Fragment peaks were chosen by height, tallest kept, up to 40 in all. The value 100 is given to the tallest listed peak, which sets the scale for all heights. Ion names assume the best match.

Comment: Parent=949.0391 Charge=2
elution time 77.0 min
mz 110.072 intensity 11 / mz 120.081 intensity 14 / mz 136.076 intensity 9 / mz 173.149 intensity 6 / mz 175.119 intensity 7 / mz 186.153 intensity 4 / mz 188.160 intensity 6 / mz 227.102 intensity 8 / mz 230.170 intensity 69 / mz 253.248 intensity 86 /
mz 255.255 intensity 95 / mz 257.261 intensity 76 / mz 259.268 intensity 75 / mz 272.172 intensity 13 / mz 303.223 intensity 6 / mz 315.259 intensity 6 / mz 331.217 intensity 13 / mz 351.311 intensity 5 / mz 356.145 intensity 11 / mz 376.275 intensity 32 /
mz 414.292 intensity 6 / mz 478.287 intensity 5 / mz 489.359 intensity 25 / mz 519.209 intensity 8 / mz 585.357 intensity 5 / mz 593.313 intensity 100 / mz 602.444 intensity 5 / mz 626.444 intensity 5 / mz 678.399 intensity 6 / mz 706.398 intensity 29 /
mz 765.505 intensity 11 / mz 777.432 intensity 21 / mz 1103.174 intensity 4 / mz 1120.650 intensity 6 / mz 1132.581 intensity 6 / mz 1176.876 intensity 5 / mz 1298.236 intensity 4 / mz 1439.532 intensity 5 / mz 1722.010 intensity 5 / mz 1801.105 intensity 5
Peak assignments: 120.08 imm F | 136.08 imm Y | 230.17 intact tag | 303.22 a1 | 331.22 b1 | 356.15 int. PEE | 376.28 y1 | 478.29 b2 | 489.36 y2 | 519.21 int. PEEY | 593.31 b3 | 602.44 y3 | 678.40 a4 | 706.40 b4 | 765.51 y4 | 777.43 b5 | 1120.65 y7 | 1132.58 b8
Peptide call: (tmt)-TFDLAPEEYILK(tmt) (prob. 99%)
Modifications: a TMT 6/10/11-plex tag on the N-terminus and a TMT 6/10/11-plex tag on K12; Theoretical neutral mass: 1896.0650 Da; Error: -0.7 ppm; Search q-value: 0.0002; Taxon: Pisum sativum; Observed mass: 1896.064 Da

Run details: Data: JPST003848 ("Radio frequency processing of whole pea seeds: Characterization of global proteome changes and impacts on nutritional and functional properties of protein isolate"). This one is from Lathyrus oleraceus subsp. oleraceus. Conditions of this sample: material: seed protein isolate. Enzyme: trypsin. Spectrometer: Q Exactive.